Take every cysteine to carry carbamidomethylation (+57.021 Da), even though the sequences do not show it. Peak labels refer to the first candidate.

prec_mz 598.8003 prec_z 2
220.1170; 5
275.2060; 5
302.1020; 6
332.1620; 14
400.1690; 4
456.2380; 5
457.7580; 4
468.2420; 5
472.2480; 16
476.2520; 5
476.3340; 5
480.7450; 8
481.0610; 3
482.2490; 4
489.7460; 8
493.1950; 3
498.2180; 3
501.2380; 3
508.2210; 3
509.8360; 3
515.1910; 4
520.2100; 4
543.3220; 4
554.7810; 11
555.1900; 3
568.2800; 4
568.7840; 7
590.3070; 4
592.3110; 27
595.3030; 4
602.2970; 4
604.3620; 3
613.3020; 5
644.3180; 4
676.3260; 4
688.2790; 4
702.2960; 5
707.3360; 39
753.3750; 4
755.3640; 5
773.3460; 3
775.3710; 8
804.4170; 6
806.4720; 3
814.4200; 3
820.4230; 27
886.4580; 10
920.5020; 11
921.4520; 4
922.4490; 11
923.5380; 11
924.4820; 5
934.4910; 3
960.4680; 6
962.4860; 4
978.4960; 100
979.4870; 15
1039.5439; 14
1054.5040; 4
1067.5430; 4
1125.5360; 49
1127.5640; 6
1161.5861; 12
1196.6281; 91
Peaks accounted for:
y2	275.21
y5	592.31
y6	707.34
y7	820.42
y9	978.50
y9^2+	489.75
y9-H2O	960.47
y9-H2O^2+	480.75
b5-H2O	472.25
b8-H2O	773.35
Top hit: AFGTIDGEMKK, probability 99%
Calculated mass: 1195.5907 Da | Intensity explained: 36% | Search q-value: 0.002 | Observed mass: 1195.586 Da | Order not fixed by the main ion series: A1-F2, G3-T4, G7-M9

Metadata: Taxon: Flavobacterium johnsoniae. The protein sample was treated with trypsin for digestion. The mass spectrometer was timsTOF Pro.